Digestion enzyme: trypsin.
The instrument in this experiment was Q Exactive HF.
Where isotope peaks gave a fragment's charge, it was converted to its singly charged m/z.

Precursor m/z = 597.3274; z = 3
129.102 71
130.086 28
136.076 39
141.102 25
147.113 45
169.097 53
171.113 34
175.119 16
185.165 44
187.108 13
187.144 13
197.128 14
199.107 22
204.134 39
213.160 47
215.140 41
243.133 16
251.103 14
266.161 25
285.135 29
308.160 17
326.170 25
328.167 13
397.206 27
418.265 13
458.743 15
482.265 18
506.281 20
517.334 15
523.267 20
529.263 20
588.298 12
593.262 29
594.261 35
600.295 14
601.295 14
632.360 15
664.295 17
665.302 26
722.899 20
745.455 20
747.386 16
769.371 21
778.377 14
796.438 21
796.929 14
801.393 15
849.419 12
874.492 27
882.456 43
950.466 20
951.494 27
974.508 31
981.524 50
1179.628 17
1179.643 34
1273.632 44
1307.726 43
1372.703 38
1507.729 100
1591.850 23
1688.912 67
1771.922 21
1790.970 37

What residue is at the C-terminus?
Lysine [K].

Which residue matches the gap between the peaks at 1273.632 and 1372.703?
The interval measures 99.071 and matches valine (V), residue mass 99.068.

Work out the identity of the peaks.
m/z 129.102: y1-H2O
m/z 130.086: y1-NH3
m/z 147.113: y1
m/z 171.113: a2
m/z 187.108: y2-NH3
m/z 199.107: b2
m/z 204.134: y2
m/z 328.167: b3-H2O
m/z 418.265: y4
m/z 458.743: b8^2+
m/z 482.265: y13^3+
m/z 506.281: y9^2+
m/z 517.334: y5
m/z 523.267: b9^2+
m/z 632.360: y6
m/z 722.899: y13^2+
m/z 745.455: y7
m/z 796.438: y14^2+
m/z 874.492: y8
m/z 1179.643: y11
m/z 1273.632: b11
m/z 1307.726: y12
m/z 1372.703: b12
m/z 1591.850: y14
m/z 1688.912: y15

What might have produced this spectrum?
TPFHKPAHEIDVLTGK - 99%